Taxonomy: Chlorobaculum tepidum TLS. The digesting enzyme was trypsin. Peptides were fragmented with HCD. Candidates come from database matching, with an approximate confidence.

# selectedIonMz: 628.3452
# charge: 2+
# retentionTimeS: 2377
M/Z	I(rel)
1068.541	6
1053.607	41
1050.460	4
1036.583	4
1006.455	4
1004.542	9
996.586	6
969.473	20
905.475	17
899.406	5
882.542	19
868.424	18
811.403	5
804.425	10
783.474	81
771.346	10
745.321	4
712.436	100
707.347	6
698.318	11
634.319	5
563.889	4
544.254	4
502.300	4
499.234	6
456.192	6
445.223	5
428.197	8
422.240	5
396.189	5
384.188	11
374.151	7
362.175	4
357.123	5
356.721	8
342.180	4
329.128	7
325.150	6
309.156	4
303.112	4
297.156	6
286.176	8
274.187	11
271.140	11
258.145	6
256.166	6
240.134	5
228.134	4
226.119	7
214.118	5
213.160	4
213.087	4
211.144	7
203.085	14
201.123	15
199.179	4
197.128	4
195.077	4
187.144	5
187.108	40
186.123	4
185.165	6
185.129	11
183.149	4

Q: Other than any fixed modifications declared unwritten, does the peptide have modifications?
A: None.

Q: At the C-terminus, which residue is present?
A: Arginine, written R.

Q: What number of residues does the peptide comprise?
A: It contains 12 residues.

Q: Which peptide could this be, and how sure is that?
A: AMGNVAPLVEVR
Posterior probability: 99%
Also possible: nothing close

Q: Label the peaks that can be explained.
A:
  183.149 int PL-28
  185.165 int LV-28
  186.123 int NV-28
  203.085 b2
  211.144 int PL
  213.160 int LV
  214.118 int NV
  271.140 int GNV
  274.187 y2
  303.112 int MGN
  342.180 int GNVA
  356.721 y6^2
  357.123 b4-17
  374.151 b4
  456.192 b5-17
  502.300 y4
  544.254 b6
  712.436 y6
  783.474 y7
  882.542 y8
  996.586 y9
  1036.583 y10-17
  1053.607 y10
Probable second peptide in the scan: SVVTGIEM[Oxidation]FQK, 2+, precursor 627.82. Ions: b2 187.108, b3 286.176, y3 422.240, y5 698.318, y6 811.403, y7 868.424, y8 969.473, y9 1068.541